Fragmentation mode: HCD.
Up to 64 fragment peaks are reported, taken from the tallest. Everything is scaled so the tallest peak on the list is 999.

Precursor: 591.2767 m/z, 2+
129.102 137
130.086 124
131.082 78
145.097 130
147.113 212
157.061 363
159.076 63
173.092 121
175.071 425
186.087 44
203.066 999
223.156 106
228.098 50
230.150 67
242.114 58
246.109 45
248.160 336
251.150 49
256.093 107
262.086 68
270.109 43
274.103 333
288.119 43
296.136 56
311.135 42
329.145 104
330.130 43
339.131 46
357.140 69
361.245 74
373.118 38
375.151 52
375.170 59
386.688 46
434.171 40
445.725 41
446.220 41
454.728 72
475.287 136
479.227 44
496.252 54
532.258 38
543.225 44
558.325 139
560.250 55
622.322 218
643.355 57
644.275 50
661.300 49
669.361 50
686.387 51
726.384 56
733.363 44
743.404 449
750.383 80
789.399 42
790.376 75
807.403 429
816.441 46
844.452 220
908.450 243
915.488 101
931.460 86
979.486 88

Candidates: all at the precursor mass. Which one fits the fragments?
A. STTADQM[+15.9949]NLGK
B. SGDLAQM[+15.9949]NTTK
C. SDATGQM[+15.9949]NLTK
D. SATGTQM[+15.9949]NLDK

The answer is C.

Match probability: 0.99
Peak identities:
- 147.113: y1 +K
- 248.160: y2 +T
- 361.245: y3 +L
- 475.287: y4 +N
- 622.322: y5 +M[+15.9949]
- 750.383: y6 +Q
- 807.403: y7 +G
- 908.450: y8 +T
- 454.728: y8++
- 979.486: y9 +A
- 203.066: b2 +SD
- 274.103: b3 +A
- 375.151: b4 +T
- 129.102: y1-H2O
- 130.086: y1-NH3
- 230.150: y2-H2O
- 558.325: y5-CH4SO
- 686.387: y6-CH4SO
- 743.404: y7-CH4SO
- 789.399: y7-H2O
- 790.376: y7-NH3
- 844.452: y8-CH4SO
- 445.725: y8-H2O++
- 446.220: y8-NH3++
- 915.488: y9-CH4SO
- 256.093: b3-H2O
- 357.140: b4-H2O
- 175.071: a2
- 246.109: a3
- 131.082: int(TG-CO)
- 145.097: int(AT-CO)
- 159.076: int(TG)
- 173.092: int(AT)
- 186.087: int(GQ)
- 262.086: int(M[+15.9949]N)
- 270.109: int(DAT-H2O)
- 288.119: int(DAT)
- 375.170: int(M[+15.9949]NL)
- 434.171: int(TGQM[+15.9949])